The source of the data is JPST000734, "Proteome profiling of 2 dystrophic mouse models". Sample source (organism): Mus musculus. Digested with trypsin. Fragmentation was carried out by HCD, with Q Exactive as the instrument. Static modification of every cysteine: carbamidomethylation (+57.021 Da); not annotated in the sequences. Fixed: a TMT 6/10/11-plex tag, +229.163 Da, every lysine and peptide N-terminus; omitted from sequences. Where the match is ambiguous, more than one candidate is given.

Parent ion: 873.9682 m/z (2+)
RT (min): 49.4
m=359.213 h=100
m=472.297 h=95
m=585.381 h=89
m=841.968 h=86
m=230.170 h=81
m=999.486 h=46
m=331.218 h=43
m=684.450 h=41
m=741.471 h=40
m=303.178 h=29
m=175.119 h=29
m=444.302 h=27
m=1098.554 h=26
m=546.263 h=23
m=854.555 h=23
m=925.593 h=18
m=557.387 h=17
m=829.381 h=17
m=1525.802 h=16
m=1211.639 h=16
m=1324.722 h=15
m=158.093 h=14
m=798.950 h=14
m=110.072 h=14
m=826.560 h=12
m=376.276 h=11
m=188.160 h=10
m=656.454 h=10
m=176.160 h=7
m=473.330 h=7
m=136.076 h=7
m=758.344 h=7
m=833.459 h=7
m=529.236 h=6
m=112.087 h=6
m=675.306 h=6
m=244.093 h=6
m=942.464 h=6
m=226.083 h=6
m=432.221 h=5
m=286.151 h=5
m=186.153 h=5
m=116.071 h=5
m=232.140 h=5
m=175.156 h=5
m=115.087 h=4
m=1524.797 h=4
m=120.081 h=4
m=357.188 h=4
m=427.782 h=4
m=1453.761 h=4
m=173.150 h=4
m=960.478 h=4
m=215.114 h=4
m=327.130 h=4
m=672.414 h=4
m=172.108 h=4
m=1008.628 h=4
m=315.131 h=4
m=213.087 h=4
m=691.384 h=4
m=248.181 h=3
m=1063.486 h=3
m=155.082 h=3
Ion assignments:
y1 +R 175.119
y2 +G 232.140
y3 +A 303.178
y4 +E 432.221
y5 +N 546.263
y6 +E 675.306
y10 1063.486
b1 +E 359.213
b2 +L 472.297
b3 +L 585.381
b4 +V 684.450
b5 +G 741.471
b6 +I 854.555
b7 +A 925.593
y1-NH3 158.093
y2-NH3 215.114
y3-NH3 286.151
y5-NH3 529.236
y7-CH4SO 758.344
y8-CH4SO 829.381
y9-CH4SO 942.464
y10-CH4SO 999.486
y11-CH4SO 1098.554
y12-CH4SO 1211.639
y13-CH4SO 1324.722
b8-CH4SO 1008.628
a1 331.218
a2 444.302
a3 557.387
a4 656.454
a6 826.560
precursor-CH4SO²⁺ 841.968
int(EN-H2O) 226.083
int(EN) 244.093
int(NEA) 315.131
R-NH3 immonium 112.087
intact tag 230.170
Leading candidate: ELLVGIAM(+15.99)ENEAGR
ID confidence: 99%
Close rivals: none
PTMs: oxidation on M8; Molecular formula: C71[13C]4H128N19[15N]O25S; Calculated monoisotopic mass: 1745.9185 Da; Precursor mass error: +1.9 ppm; Share of listed intensity explained: 85%; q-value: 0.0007; Taxon: Mus musculus; Order taken from the database: none